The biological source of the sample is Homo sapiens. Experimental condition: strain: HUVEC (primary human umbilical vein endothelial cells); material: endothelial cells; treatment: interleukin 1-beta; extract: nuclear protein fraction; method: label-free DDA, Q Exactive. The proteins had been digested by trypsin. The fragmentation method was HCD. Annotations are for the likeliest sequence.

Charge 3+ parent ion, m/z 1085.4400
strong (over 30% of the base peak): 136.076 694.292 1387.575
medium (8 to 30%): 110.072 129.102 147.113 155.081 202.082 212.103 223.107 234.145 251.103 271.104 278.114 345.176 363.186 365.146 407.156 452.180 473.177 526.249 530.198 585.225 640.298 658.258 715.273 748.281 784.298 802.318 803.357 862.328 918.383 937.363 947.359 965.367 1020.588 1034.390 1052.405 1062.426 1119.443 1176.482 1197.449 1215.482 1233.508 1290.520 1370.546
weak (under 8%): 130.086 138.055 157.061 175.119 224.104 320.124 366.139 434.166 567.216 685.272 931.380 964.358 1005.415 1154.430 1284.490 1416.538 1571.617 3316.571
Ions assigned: y1 +K (147.113); y2 +S (234.145); y3 +E (363.186); y4 +Y (526.249); y5 +N (640.298); y6 +Y (803.357); y7 +D (918.383); y8 +S (1005.415); y9 +G (1062.426); y11 +GG (1176.482); y12 +G (1233.508); y13 +G (1290.520); y14 +P (1387.575); y14^2 (694.292); b4 (473.177); b5 +G (530.198); b6 +Q (658.258); b7 +G (715.273); b8 +S (802.318); b9 +Y (965.367); b10 +S (1052.405); b13 +YSN (1416.538); y1-H2O (129.102); y1-NH3 (130.086); y3-H2O (345.176); y14-NH3 (1370.546); y16-NH3 (1571.617); b8-H2O (784.298); b9-H2O (947.359); b10-H2O (1034.390); b11-H2O (1197.449); b12-H2O (1284.490); int(PG) (155.081); int(SN) (202.082); int(PGG) (212.103); int(SY-CO) (223.107); int(SY) (251.103); int(YN) (278.114); int(YSN) (365.146); int(NYE) (407.156); int(SYSN) (452.180); imm. H (110.072); imm. Y (136.076)
Proposed sequence: GYN[Deamidated]HGQGSYSYSNSYNSPGGGGGSDYNYESK
Est. probability: 0.90
Competing matches: none found
Modifications: deamidation on N3; Elemental formula: C138H184N38O55; Intensity explained: 81%; Backbone bonds with an ion: 21 of 30; Source protein: Interleukin enhancer-binding factor 3 (ILF3, Q12906); Residues: 776-806; Measured neutral mass: 3253.298 Da